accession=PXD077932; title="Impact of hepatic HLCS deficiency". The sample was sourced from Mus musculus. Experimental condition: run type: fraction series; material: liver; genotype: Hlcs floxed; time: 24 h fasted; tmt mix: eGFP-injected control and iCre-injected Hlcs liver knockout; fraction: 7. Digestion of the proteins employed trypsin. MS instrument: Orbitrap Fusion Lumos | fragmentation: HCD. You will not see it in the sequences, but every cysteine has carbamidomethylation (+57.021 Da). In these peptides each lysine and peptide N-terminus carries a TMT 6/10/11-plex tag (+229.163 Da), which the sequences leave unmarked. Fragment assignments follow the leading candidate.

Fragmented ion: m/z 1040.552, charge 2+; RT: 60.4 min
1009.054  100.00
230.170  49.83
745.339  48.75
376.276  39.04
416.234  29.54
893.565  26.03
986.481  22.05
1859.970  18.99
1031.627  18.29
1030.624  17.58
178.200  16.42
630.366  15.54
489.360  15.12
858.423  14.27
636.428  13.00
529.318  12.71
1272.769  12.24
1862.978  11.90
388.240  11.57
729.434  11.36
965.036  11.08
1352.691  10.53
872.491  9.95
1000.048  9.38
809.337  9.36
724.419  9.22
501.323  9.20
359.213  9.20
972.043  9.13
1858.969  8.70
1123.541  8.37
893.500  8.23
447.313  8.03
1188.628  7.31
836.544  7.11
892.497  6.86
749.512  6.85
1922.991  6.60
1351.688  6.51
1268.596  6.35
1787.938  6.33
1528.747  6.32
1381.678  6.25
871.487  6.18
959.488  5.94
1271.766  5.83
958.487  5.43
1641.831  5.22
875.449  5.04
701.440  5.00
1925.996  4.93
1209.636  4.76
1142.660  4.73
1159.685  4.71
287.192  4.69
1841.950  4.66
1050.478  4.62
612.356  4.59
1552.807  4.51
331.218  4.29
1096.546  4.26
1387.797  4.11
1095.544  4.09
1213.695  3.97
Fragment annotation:
376.28 y1 +K
489.36 y2 +L
636.43 y3 +F
749.51 y4 +L
836.54 y5 +S
893.57 y6 +G
1030.62 y7 +H
1271.77 y9 +LQ
287.19 b1 +G
416.23 b2 +E
809.34 b5 +MM[Oxidation]D
1050.48 b7 +LQ
745.34 b5-CH4SO
858.42 b6-CH4SO
986.48 b7-CH4SO
1123.54 b8-CH4SO
388.24 a2
230.17 intact tag
1031.63 y7 iso1
ID: GEMM[Oxidation]DLQHGSLFLK (confidence 65%); or GEM[Oxidation]MDLQHGSLFLK (confidence 30%)
Taxon: Mus musculus
Another precursor seems to contribute: EGITVYSTQFGGYAK/2 at m/z 1040.06, with y2 447.31, b3 529.32, b4 630.37, y5 724.42, b5 729.43, y6 871.49, b6 892.50